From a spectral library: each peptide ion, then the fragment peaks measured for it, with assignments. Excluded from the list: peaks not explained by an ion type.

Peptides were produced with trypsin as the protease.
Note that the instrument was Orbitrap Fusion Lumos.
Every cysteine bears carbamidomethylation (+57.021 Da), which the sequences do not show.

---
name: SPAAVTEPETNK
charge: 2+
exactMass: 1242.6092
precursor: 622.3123
peak_mz: [129.102, 130.087, 147.113, 157.097, 185.092, 238.118, 240.135, 242.151, 256.128, 299.172, 327.166, 588.297, 717.334, 818.384, 917.453, 988.492, 1059.522]
h: [1.00, 0.16, 0.24, 0.37, 0.48, 0.24, 0.18, 0.19, 0.39, 0.19, 0.44, 0.85, 0.24, 0.87, 0.33, 0.40, 0.47]
label: ["y1-H2O", "y1-NH3", "y1", "a2", "b2", "b3-H2O", "internal PAA", "internal AAV", "b3", "a4", "b4", "y5", "y6", "y7", "y8", "y9", "y10"]
Match probability: 0.99

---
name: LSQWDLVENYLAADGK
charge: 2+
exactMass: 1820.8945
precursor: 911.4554
peak_mz: [101.070, 129.102, 183.111, 204.134, 216.097, 311.170, 319.161, 329.182, 390.197, 461.236, 574.319, 612.282, 851.419, 980.478, 1079.547]
h: [0.68, 0.23, 0.24, 0.56, 0.49, 0.39, 0.65, 0.33, 0.45, 1.00, 0.38, 0.38, 0.44, 0.50, 0.50]
label: ["immonium Q", "y1-H2O", "b2-H2O", "y2", "internal SQ", "b3-H2O", "y3", "b3", "y4", "y5", "y6", "b5-H2O", "y8", "y9", "y10"]
Match probability: 0.99

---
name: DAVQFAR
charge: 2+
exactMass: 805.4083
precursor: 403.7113
peak_mz: [101.071, 112.087, 120.080, 158.092, 159.076, 175.119, 187.071, 191.117, 219.112, 228.134, 229.128, 246.155, 248.139, 276.133, 286.140, 347.170, 376.197, 393.224, 503.272, 504.256, 521.282, 620.350]
h: [0.04, 0.02, 0.08, 0.12, 0.68, 0.47, 0.39, 0.02, 0.03, 0.10, 0.09, 0.11, 0.03, 0.03, 0.04, 0.02, 0.11, 0.58, 0.23, 0.37, 1.00, 0.52]
label: ["immonium Q", "immonium R-NH3", "immonium F", "y1-NH3", "a2", "y1", "b2", "internal FA-CO", "internal FA", "internal VQ", "y2-NH3", "y2", "internal QF-CO", "internal QF", "b3", "internal QFA", "y3-NH3", "y3", "y4-H2O", "y4-NH3", "y4", "y5"]
Match probability: 0.98